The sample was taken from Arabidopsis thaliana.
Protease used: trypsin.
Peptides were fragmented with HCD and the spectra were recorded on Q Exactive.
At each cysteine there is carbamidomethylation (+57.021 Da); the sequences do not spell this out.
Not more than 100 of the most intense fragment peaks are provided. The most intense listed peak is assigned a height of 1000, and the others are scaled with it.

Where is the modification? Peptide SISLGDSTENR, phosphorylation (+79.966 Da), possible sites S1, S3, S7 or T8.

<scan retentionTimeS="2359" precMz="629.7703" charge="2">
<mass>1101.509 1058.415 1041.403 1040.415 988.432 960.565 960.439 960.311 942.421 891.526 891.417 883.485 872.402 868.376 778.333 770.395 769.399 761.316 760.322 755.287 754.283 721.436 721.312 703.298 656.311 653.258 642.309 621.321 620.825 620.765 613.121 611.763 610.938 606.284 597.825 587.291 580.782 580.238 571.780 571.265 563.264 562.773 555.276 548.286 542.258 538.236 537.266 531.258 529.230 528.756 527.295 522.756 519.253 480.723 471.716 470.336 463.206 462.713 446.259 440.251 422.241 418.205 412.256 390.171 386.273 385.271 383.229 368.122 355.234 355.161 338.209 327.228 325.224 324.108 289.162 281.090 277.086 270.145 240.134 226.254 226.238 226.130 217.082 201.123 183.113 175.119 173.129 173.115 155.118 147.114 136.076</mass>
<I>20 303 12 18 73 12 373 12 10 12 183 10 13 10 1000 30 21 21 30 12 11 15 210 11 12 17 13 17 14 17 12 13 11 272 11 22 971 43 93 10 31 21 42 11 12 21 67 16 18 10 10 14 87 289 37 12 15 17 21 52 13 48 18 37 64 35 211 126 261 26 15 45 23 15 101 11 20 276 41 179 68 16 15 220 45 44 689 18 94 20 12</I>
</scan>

Modified at S3: SIS[Phospho]LGDSTENR. The modification must be on S3, not on S1, to fit b2 at 201.123 and y9 at 1058.415. What is seen for y5 at 606.284, y6 at 721.312 and y7 at 778.333 fits S3 and does not fit S7. The ions y5 at 606.284, y6 at 721.312 and y7 at 778.333 fit S3 and not T8.

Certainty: 99%
Interpreted peaks: [(175.12, "y1"), (289.16, "y2"), (418.21, "y3"), (519.25, "y4"), (606.28, "y5"), (721.31, "y6"), (778.33, "y7"), (891.42, "y8"), (1058.42, "y9"), (201.12, "b2"), (368.12, "b3"), (653.26, "b6"), (703.30, "y6-H2O"), (760.32, "y7-H2O"), (960.44, "y9-H3PO4"), (480.72, "y9-H3PO4²⁺"), (537.27, "y10-H3PO4²⁺"), (183.11, "b2-H2O"), (270.15, "b3-H3PO4"), (383.23, "b4-H3PO4"), (440.25, "b5-H3PO4"), (555.28, "b6-H3PO4"), (642.31, "b7-H3PO4"), (872.40, "b9-H3PO4"), (173.13, "a2"), (580.78, "precursor-H3PO4²⁺"), (620.77, "precursor-H2O²⁺"), (281.09, "int(IS[Phospho])")]